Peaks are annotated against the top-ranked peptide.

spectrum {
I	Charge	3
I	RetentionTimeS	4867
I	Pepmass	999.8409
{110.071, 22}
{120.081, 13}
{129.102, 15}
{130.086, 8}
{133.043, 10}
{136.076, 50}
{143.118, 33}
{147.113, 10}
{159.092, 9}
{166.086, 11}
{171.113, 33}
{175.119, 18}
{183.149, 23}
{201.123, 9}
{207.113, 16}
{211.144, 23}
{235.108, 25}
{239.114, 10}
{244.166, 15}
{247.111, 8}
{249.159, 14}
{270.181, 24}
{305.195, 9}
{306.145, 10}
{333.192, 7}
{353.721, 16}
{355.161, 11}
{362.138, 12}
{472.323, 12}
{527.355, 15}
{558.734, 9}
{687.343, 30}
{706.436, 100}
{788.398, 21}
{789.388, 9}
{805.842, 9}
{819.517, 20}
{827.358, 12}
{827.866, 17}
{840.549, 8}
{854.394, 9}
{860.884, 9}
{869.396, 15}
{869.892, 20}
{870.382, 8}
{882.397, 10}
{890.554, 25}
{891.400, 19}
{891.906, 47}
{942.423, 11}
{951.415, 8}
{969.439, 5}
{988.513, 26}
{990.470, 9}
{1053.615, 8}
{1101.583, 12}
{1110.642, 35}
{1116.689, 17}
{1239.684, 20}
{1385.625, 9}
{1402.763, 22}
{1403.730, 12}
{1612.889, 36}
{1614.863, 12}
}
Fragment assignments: 175.119 is y1 +R, 472.323 is y4 +AIL, 305.195 is y5^2 +H, 706.436 is y6 +P, 353.721 is y6^2, 819.517 is y7 +L, 890.554 is y8 +A, 1053.615 is y9 +Y, 1110.642 is y10 +G, 1239.684 is y11 +E, 1402.763 is y12 +Y, 1612.889 is y14 +PI, 171.113 is b2 +GI, 270.181 is b3 +V, 1385.625 is b14, 789.388 is b16-18^2, 143.118 is a2, 183.149 is int PI-28, 201.123 is int VT, 207.113 is int YA-28, 211.144 is int PI, 235.108 is int YA, 239.114 is int TH, 247.111 is int VM[+15.9949], 362.138 is int VM[+15.9949]D, 110.071 is Imm-H, 136.076 is Imm-Y
Peptide call: GIVM[+15.9949]DSGDGVTHTVPIYEGYALPHAILR, probability 90%
Modified residues: oxidation on M4 | Calculated mass: 2996.5066 Da | Cleavages seen: 13 of 27 | Neutral mass: 2996.501 Da | Peptide ends: one end was not made by the enzyme | Residues the ladder does not order: G1-I2, M4-V14, P15-I16, A25-L27

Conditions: Organisms in this study: Mycobacterium tuberculosis and Homo sapiens. Conditions of this sample: extract: FASP tryptic digest. The digesting enzyme was trypsin. Instrument: Q Exactive (fragmentation by HCD).